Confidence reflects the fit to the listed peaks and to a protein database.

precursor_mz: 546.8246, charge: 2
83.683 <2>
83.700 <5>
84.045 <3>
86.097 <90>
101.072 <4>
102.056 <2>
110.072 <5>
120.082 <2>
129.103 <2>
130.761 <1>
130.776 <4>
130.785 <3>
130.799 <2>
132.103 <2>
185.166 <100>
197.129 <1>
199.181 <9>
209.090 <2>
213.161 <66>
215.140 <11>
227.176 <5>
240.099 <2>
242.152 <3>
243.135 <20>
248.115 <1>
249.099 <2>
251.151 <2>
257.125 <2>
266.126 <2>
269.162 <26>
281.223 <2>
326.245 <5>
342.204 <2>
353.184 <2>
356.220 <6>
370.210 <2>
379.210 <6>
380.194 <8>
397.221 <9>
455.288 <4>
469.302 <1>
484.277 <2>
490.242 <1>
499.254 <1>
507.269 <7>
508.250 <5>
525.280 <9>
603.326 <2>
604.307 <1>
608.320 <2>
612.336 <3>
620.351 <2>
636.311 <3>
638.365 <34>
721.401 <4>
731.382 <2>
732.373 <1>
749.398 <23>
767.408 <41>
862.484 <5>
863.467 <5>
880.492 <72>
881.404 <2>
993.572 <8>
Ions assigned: {"y1": 132.10, "y2": 269.16, "y3": 397.22, "y4": 525.28, "y5": 638.37, "y6": 767.41, "y7": 880.49, "y8": 993.57, "b2": 213.16, "b3": 326.25, "b4": 455.29, "y2-H2O": 251.15, "y3-H2O": 379.21, "y3-NH3": 380.19, "y4-H2O": 507.27, "y4-NH3": 508.25, "y6-H2O": 749.40, "y7-H2O": 862.48, "y7-NH3": 863.47, "a2": 185.17, "internal-LL-CO": 199.18, "internal-LE-CO": 215.14, "internal-LL": 227.18, "internal-LQ": 242.15, "internal-LE": 243.14, "internal-QQ": 257.13, "internal-QH": 266.13, "internal-LLE": 356.22, "internal-LQQ": 370.21, "internal-LLEL": 469.30, "internal-LELQ": 484.28, "internal-ELQQ": 499.25, "imm. E-H2O": 84.05, "imm. L/I": 86.10, "imm. Q": 101.07, "imm. E": 102.06, "imm. H": 110.07}
Proposed sequence: VLLELQQHL
Chance of being right: 0.99
Mods: none
Chemical formula: C50H85N13O14
Monoisotopic mass: 1091.6339 Da
Share of listed intensity explained: 91%
Species: Homo sapiens
Residues whose order the peaks leave open: none

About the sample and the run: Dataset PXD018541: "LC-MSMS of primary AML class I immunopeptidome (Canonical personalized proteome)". The sample derives from Homo sapiens. Conditions of this sample: material: leukemic blasts; clinical group: acute myeloid leukemia; extract: MHC class I peptides. Digestion: none; peptides measured without protease treatment. The peptides were measured on Q Exactive HF.